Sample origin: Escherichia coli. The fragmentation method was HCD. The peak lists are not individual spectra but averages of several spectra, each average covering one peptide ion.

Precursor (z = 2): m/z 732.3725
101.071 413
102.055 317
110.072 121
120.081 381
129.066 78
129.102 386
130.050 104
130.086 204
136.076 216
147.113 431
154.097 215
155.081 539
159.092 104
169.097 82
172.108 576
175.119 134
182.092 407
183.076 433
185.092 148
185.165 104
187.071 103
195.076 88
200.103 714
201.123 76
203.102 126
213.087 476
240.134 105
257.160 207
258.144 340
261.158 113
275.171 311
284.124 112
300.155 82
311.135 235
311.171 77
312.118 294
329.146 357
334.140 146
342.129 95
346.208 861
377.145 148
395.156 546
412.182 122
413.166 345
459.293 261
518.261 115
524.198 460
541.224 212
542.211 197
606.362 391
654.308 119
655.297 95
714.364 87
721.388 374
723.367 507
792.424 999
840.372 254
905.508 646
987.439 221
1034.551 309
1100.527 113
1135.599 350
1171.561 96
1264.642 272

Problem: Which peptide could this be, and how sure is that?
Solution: QAETEIADFIAQK
ID confidence: 99%

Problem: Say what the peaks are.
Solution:
| m/z | ion |
|---|---|
| 101.071 | a1 |
| 102.055 | immonium E |
| 120.081 | immonium F |
| 129.102 | y1-H2O |
| 130.086 | y1-NH3 |
| 147.113 | y1 |
| 172.108 | a2 |
| 182.092 | b2-H2O |
| 183.076 | b2-NH3 |
| 187.071 | internal AD |
| 200.103 | b2 |
| 257.160 | y2-H2O |
| 258.144 | y2-NH3 |
| 261.158 | internal FI |
| 275.171 | y2 |
| 300.155 | internal IAD |
| 311.135 | b3-H2O |
| 312.118 | b3-NH3 |
| 329.146 | b3 |
| 334.140 | internal ADF |
| 346.208 | y3 |
| 412.182 | b4-H2O |
| 413.166 | b4-NH3 |
| 459.293 | y4 |
| 541.224 | b5-H2O |
| 542.211 | b5-NH3 |
| 606.362 | y5 |
| 654.308 | b6-H2O |
| 655.297 | b6-NH3 |
| 721.388 | y6 |
| 723.367 | parent-H2O²⁺ |
| 792.424 | y7 |
| 840.372 | b8-H2O |
| 905.508 | y8 |
| 987.439 | b9-H2O |
| 1034.551 | y9 |
| 1100.527 | b10-H2O |
| 1135.599 | y10 |
| 1171.561 | b11-H2O |
| 1264.642 | y11 |

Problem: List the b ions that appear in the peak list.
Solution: b2 and b3.

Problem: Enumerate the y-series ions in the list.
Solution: y1, y2, y3, y4, y5, y6, y7, y8, y9, y10 and y11.

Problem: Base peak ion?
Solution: The annotation at m/z 792.424 is y7, which stands for the last 7 residues (ADFIAQK), charge 1+.

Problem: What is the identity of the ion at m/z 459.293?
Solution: m/z 459.293 corresponds to y4, i.e. the last 4 residues (IAQK), charge 1+.